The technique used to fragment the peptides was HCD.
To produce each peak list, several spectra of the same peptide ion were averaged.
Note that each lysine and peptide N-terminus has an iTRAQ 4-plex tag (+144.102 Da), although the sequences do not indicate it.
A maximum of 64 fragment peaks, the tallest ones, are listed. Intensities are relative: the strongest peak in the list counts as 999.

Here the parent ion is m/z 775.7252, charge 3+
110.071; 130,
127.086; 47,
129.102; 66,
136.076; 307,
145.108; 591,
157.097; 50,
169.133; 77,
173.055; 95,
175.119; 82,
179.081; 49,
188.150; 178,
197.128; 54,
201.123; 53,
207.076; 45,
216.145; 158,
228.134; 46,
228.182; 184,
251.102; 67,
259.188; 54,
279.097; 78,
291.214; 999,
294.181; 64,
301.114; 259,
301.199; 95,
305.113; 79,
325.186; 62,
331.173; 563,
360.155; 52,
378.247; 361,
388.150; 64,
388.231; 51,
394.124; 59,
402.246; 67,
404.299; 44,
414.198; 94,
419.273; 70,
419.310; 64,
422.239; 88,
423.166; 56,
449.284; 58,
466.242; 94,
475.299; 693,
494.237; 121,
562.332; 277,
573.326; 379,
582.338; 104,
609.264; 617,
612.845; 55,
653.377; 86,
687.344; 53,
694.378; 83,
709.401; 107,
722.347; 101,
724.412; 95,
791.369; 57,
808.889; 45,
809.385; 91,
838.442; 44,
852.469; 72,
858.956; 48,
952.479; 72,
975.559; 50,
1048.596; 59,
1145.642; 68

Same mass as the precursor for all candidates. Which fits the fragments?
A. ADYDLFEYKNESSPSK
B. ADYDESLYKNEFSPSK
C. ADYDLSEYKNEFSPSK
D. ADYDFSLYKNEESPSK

The answer is ADYDLSEYKNEFSPSK, option C.

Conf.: 99%
Ions assigned: imm Y = 136.076, intact tag = 145.108, a1 = 188.150, int LS = 201.123, b1 = 216.145, int DY-CO = 251.102, int DY = 279.097, y1 = 291.214, b2 = 331.173, y2 = 378.247, int DYD = 394.124, a3 = 466.242, y3 = 475.299, b3 = 494.237, y4 = 562.332, b4 = 609.264, y8++ = 612.845, b9++ = 687.344, y9++ = 694.378, y5 = 709.401, b5 = 722.347, b6-H2O = 791.369, b11++ = 808.889, b6 = 809.385, y6 = 838.442, y12++ = 858.956, y7 = 952.479